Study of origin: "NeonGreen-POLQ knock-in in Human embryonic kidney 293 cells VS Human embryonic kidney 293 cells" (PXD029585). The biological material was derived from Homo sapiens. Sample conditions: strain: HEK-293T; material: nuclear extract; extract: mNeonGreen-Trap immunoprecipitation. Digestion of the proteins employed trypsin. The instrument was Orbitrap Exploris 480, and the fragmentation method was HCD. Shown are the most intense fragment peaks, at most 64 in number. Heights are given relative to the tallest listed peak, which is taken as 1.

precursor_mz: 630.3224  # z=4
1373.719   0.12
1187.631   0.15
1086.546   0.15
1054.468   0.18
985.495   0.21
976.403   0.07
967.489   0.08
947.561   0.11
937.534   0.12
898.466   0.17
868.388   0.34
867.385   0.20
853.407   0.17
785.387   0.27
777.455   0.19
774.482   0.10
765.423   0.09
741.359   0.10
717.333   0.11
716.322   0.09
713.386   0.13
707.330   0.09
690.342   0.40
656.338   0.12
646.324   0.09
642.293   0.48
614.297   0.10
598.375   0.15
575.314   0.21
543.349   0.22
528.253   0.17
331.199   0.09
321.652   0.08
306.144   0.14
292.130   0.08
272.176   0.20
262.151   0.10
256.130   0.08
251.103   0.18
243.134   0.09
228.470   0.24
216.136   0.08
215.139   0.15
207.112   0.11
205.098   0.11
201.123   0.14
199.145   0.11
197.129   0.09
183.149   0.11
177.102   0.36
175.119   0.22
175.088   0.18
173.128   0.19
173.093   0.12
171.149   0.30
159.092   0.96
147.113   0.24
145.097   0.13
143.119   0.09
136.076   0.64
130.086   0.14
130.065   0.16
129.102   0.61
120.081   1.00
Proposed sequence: REAGNNVQYIWSYYSVAELKK - 90%
Modified residues: none | Formula: C115H172N30O34 | Error: -1.9 ppm | Matched intensity: 32% | Bonds covered: 8 of 20 | Organism: Homo sapiens | Stretches of unproven order: R1-N5, Q8-I10, S12-Y13, S15-K20
Fragment annotation: 129.102 [y(1)-H2O] | 130.086 [y(1)-NH3] | 136.076 [imm Y] | 147.113 [y(1)] | 159.092 [imm W] | 321.652 [b(6)^2] | 528.253 [b(5)] | 614.297 [a(6)] | 642.293 [b(6)] | 741.359 [b(7)] | 774.482 [y(7)] | 937.534 [y(8)] | 1187.631 [y(10)] | 1373.719 [y(11)]